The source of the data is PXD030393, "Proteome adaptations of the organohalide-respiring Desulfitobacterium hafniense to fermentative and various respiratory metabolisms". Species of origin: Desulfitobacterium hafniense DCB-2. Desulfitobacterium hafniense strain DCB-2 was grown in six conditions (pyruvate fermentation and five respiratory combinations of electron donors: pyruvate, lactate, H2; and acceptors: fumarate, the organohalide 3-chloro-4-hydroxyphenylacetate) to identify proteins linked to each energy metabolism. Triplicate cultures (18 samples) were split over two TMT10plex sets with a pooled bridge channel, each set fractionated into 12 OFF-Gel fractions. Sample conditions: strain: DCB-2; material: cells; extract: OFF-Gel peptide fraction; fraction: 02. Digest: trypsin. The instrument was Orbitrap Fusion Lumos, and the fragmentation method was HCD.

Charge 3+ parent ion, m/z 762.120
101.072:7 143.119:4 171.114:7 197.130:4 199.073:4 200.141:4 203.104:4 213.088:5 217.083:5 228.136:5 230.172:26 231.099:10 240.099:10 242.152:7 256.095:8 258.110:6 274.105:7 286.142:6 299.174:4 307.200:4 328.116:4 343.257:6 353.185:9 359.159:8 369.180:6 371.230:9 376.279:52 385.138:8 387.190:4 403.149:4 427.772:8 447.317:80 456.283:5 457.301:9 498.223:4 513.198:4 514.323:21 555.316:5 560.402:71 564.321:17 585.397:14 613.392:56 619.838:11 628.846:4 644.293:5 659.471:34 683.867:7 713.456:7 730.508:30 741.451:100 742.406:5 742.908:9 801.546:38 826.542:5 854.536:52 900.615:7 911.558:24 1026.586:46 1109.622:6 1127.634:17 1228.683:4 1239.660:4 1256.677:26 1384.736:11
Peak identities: b5 = 741.451, y2 = 447.317, y3 = 560.402, b4 = 613.392, b6 = 854.536, y1 = 376.279, b8 = 1026.586, y6 = 801.546, y4 = 659.471, y5 = 730.508, b10 = 1256.677, cleaved tag = 230.172, b7 = 911.558, b3 = 514.323, b9 = 1127.634, a4 = 585.397, b11 = 1384.736, internal-TE = 231.099, internal-EQ-H2O = 240.099, b2 = 457.301, internal-TEQ = 359.159, internal-GDT-H2O = 256.095, immonium Q = 101.072, y7 = 900.615, a5 = 713.456, internal-GDT = 274.105, internal-QL = 242.152, internal-LG = 171.114, internal-EQ = 258.110, internal-LGD = 286.142, b1 = 343.257, b9-H2O = 1109.622, a6 = 826.542, internal-VQ = 228.136, internal-TE-H2O = 213.088, internal-DT = 217.083, internal-DT-H2O = 199.073, internal-VQ-CO = 200.141, internal-TE-CO = 203.104, internal-QLG = 299.174, a10 = 1228.683, internal-LGDT = 387.190, internal-LG-CO = 143.119, b10-NH3 = 1239.660, internal-GDTE = 403.149
Proposed peptide: (tmt)-LNGVQLGDTEQVAAVLAK(tmt)
Assignment confidence: near certain, 99%
Formula: C95[13C]8H176N24[15N]2O31 | Intensity explained: 87% | Backbone bonds with an ion: 17 of 17 | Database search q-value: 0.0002 | From protein: Uncharacterized protein (Dhaf_3033, B8FZZ5) | Position in protein: 75-92 | Stretches of unproven order: none